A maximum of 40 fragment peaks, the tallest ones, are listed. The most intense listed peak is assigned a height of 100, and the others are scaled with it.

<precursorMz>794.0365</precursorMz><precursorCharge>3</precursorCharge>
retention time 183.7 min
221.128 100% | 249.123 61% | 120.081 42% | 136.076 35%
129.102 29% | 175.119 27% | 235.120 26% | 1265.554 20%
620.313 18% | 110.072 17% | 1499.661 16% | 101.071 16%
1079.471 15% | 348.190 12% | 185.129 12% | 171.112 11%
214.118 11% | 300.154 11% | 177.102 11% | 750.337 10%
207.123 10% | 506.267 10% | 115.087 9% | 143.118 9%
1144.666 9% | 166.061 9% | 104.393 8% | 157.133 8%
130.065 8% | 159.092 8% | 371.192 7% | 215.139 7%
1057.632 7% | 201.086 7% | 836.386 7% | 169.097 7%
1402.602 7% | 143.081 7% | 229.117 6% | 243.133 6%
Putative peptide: TFVAELGYPHWNETDNPAYR [very strong, 99%]
Elemental formula: C109H150N28O33
Theoretical neutral mass: 2379.0920 Da
Precursor error: -1.8 ppm
Bonds covered: 10 of 19
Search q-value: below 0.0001
From protein: L-threonine dehydratase (ilvA, A0A0H3LZM5)
Taxon: Bordetella bronchiseptica
Matched peaks: immonium H (110.072) | immonium F (120.081) | immonium Y (136.076) | internal-VA-CO (143.118) | immonium W (159.092) | internal-PA (169.097) | internal-VA (171.112) | y1 (175.119) | internal-AE (201.086) | internal-PH-CO (207.123) | internal-EL-CO (215.139) | a2 (221.128) | internal-PH (235.120) | internal-EL (243.133) | b2 (249.123) | internal-VAE (300.154) | b3 (348.190) | internal-AELG (371.192) | y4 (506.267) | y5 (620.313) | y12++ (750.337) | y7 (836.386) | y9 (1079.471) | y10 (1265.554) | y11 (1402.602) | y12 (1499.661)

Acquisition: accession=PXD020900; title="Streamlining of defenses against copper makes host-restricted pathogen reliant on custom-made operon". Origin (species): Bordetella bronchiseptica. Experimental condition: material: cells; medium: Stainer-Scholte medium. Proteins were cut into peptides with trypsin. The measurements were made on Q Exactive.